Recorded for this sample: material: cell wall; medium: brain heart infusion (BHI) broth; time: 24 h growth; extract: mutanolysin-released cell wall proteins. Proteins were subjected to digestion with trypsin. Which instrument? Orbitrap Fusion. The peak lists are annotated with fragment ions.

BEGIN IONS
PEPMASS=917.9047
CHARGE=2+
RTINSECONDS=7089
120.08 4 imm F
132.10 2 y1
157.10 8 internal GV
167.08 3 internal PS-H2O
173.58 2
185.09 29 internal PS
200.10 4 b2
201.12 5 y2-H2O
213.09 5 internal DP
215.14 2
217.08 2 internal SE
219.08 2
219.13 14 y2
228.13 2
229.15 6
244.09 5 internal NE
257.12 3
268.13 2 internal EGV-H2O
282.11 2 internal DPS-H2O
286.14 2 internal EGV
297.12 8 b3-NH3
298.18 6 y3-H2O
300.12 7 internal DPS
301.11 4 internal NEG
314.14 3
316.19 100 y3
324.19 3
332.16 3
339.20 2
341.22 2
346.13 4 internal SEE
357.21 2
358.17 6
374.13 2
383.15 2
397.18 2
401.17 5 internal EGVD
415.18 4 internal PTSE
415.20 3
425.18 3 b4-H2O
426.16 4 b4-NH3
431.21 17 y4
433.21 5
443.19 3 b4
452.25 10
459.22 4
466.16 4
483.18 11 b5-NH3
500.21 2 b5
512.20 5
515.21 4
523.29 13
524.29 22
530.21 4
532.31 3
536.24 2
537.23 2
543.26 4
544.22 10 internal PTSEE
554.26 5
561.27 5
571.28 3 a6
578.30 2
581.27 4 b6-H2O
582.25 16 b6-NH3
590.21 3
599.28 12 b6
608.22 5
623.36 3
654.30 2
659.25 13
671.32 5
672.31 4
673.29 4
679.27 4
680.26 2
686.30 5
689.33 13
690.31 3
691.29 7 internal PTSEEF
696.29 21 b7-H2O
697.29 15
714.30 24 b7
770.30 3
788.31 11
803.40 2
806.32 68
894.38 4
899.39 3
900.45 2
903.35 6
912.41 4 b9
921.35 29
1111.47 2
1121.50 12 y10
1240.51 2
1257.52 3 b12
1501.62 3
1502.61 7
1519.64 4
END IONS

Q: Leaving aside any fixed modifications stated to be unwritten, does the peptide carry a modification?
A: No modifications to list.

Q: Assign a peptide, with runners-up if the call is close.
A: QANEGVDPTSEEFDPSL
Reliability: firm